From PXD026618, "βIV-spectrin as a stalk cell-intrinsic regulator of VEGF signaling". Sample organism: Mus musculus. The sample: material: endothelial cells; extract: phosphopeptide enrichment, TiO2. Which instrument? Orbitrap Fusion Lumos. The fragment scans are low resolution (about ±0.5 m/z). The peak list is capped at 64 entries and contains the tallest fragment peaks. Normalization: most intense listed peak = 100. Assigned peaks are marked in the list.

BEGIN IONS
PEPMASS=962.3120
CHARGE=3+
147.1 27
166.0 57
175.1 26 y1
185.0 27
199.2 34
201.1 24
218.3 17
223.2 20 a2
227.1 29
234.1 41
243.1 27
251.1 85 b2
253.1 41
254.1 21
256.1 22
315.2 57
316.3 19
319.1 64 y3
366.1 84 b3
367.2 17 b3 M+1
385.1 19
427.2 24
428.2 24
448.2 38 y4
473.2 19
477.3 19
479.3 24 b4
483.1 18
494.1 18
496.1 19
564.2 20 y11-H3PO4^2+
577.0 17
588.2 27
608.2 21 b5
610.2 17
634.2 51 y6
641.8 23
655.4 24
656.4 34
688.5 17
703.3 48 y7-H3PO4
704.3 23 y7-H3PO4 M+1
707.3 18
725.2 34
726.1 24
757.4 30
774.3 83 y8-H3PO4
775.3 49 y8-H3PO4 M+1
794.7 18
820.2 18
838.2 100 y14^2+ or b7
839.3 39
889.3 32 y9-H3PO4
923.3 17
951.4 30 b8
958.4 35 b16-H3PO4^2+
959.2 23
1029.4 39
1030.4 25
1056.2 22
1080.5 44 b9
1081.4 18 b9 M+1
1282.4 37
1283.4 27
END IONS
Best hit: IHDLEDDLEMS[+79.9663]S[+79.9663]DAS[+79.9663]DAS[+79.9663]GEEGSR
Certainty: 0.99
Other candidates: none in contention
Mods: phosphorylation on S11, phosphorylation on S12, phosphorylation on S15 and phosphorylation on S18
Elemental formula: C100H161N29O60P4S
Precursor mass error: +1.1 ppm
Cleavages seen: 10 of 23
Taxon: Mus musculus
Precursor neutral mass: 2883.914 Da
Order not fixed by the main ion series: I1-H2, D6-L8, M10-S18, G19-E20, G22-S23